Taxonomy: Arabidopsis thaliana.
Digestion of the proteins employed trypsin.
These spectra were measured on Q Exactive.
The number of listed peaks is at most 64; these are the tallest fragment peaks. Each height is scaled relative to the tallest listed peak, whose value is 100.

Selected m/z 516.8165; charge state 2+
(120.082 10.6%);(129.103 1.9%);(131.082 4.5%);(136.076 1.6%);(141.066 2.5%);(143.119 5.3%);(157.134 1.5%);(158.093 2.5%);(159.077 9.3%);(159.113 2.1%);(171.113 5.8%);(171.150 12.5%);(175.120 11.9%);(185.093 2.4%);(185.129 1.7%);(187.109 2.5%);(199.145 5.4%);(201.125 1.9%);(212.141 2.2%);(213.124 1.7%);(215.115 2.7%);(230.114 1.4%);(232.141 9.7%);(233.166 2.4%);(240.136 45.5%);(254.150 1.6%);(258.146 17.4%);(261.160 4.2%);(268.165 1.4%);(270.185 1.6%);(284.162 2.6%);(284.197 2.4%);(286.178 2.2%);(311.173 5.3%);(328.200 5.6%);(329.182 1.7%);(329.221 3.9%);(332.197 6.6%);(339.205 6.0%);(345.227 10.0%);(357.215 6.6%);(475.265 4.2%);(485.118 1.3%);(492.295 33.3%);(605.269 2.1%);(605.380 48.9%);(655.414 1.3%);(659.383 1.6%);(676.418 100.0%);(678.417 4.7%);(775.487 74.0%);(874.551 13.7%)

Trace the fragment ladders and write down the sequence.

Precursor at m/z 516.8165 and 2+, hence neutral mass 1031.618 Da.

We read the y series from the C-terminus, starting from water plus a proton (19.018):
y1 175.120: +156.102 = R
y2 232.141: +57.021 = G
y3 345.227: +113.086 = L/I
y4 492.295: +147.068 = F
y5 605.380: +113.085 = L/I
y6 676.418: +71.038 = A
y7 775.487: +99.069 = V
y8 874.551: +99.064 = V
Delta mass, final y ion to intact peptide (MH+): 158.07 = a mass that would fit A + S, or G + T

The b series is read from the N-terminus and starts from a proton (1.007):
b2 159.077: +158.070 = a mass that would fit A + S, or G + T
b3 258.146: +99.069 = V
b4 357.215: +99.069 = V

Together the steps give [158.070]VVALFLGR, with each open stretch written as its mass. L stands for leucine or isoleucine, which have the same mass.

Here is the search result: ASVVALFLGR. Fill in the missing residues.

Gap 158.070 -> AS (158.069)
Whole peptide: calculated 1031.613 Da, measured 1031.618.

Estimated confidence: 0.99
Fragment annotation: 175.120 (y1); 232.141 (y2); 345.227 (y3); 492.295 (y4); 605.380 (y5); 676.418 (y6); 775.487 (y7); 874.551 (y8); 159.077 (b2); 258.146 (b3); 357.215 (b4); 158.093 (y1-NH3); 215.115 (y2-NH3); 328.200 (y3-NH3); 475.265 (y4-NH3); 141.066 (b2-H2O); 240.136 (b3-H2O); 339.205 (b4-H2O); 131.082 (a2); 329.221 (a4); 143.119 (int. VA-CO); 157.134 (int. AL-CO); 159.113 (int. SV-CO); 171.113 (int. VA); 171.150 (int. VV-CO); 185.129 (int. AL); 187.109 (int. SV); 199.145 (int. VV); 233.166 (int. LF-CO); 261.160 (int. LF); 268.165 (int. SVV-H2O); 270.185 (int. VVA); 284.197 (int. VAL); 286.178 (int. SVV); 332.197 (int. ALF); 120.082 (immonium F)